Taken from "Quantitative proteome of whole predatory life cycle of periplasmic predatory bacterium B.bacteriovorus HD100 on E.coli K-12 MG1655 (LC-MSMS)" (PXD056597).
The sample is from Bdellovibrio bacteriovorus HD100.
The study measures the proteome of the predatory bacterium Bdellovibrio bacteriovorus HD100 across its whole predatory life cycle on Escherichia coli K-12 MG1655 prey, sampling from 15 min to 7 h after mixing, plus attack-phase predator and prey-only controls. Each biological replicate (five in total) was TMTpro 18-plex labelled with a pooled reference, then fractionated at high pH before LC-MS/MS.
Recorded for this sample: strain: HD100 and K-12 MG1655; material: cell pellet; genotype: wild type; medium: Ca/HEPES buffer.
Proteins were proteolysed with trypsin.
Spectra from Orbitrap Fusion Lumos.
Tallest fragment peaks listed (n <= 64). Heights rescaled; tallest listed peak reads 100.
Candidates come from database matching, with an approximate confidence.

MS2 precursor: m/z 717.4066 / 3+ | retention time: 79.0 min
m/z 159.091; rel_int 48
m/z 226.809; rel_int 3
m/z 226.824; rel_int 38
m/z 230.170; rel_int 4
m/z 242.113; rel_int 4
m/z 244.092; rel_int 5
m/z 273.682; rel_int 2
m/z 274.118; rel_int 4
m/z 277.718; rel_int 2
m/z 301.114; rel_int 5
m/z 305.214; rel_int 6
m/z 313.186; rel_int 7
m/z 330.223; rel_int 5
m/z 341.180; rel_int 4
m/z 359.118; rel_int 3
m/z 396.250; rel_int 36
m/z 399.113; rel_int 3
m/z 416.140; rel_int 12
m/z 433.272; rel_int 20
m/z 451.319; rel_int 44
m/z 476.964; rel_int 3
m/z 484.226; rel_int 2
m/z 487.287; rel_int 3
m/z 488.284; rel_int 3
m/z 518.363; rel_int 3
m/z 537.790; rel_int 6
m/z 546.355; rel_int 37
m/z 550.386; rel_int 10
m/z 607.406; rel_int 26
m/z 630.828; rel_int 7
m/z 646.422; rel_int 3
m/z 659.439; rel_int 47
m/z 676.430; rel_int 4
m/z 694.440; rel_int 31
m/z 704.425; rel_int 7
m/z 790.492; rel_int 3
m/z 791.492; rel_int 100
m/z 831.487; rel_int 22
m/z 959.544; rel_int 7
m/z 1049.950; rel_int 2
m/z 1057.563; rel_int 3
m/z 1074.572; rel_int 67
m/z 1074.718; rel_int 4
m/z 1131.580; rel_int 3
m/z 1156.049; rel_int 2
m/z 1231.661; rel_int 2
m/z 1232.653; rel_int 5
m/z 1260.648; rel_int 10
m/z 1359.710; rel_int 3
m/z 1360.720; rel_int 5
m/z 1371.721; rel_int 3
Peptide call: [TMTpro]-QLLGDQDWVPSGVK[TMTpro] (prob. 99%)
Modifications: a TMTpro tag on the N-terminus and a TMTpro tag on K14 | Calculated monoisotopic mass: 2149.2028 Da | Error: -2.3 ppm | Explained intensity: 82% | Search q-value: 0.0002 | Source protein: Replication restart protein PriA (priA, Q6MGZ0) | Protein's organism: Bdellovibrio bacteriovorus | Order not fixed by the main ion series: G4-D5
Peaks accounted for: y1 = 451.319, y2 = 550.386, y3 = 607.406, y4 = 694.440, y5 = 791.492, y5(2+) = 396.250, b1 = 433.272, b2 = 546.355, b3 = 659.439, b5 = 831.487, b6 = 959.544, b7 = 1074.572, b8 = 1260.648, b9 = 1359.710, y4-18 = 676.430, a2 = 518.363, a8 = 1232.653, internal-PSG = 242.113, internal-DQ = 244.092, internal-GDQ = 301.114, internal-VPSG = 341.180, internal-DQD = 359.118, internal-GDQD = 416.140, imm(W) = 159.091, cleaved tag = 305.214, b9+i = 1360.720